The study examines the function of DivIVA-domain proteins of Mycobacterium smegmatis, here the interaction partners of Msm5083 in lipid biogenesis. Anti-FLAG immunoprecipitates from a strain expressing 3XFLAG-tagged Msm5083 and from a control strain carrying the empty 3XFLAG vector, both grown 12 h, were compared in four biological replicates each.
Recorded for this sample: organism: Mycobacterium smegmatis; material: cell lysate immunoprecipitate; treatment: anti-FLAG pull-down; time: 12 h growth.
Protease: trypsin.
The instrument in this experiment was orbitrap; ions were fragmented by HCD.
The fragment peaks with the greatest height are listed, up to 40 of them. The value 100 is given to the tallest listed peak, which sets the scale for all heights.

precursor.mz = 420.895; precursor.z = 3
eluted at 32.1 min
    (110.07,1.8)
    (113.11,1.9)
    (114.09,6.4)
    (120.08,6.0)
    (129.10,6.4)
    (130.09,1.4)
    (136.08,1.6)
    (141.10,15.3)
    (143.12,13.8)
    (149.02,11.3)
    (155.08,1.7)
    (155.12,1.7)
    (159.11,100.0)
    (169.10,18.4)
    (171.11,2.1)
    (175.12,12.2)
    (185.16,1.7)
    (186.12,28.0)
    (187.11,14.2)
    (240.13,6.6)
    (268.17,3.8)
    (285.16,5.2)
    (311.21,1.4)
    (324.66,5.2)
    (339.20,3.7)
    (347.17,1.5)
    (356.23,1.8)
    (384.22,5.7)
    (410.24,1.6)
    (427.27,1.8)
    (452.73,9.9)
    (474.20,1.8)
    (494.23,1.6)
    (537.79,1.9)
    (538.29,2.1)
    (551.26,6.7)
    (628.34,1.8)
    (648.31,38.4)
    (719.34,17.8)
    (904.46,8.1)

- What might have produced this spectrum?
    SVAVK[Carbamidomethyl]APGFGDR: 90%

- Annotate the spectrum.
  [(175.12, "y(1)"), (347.17, "y(3)"), (494.23, "y(4)"), (551.26, "y(5)"), (648.31, "y(6)"), (324.66, "y(6)(2+)"), (719.34, "y(7)"), (904.46, "y(8)"), (452.73, "y(8)(2+)"), (537.79, "y(10)(2+)"), (187.11, "b(2)"), (384.22, "b(8)(2+)"), (169.10, "b(2)-H2O"), (240.13, "b(3)-H2O"), (339.20, "b(4)-H2O"), (159.11, "a(2)"), (143.12, "int VA-CO"), (155.08, "int PG"), (171.11, "int VA"), (356.23, "int AVK[Carbamidomethyl]"), (427.27, "int AVK[Carbamidomethyl]A"), (474.20, "int PGFGD"), (120.08, "immonium F"), (538.29, "y(10)(2+) 13C")]

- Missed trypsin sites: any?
  No, none.

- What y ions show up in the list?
  y1, y3, y4, y5, y6, y7, y8 and y10.

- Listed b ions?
  b2 and b8.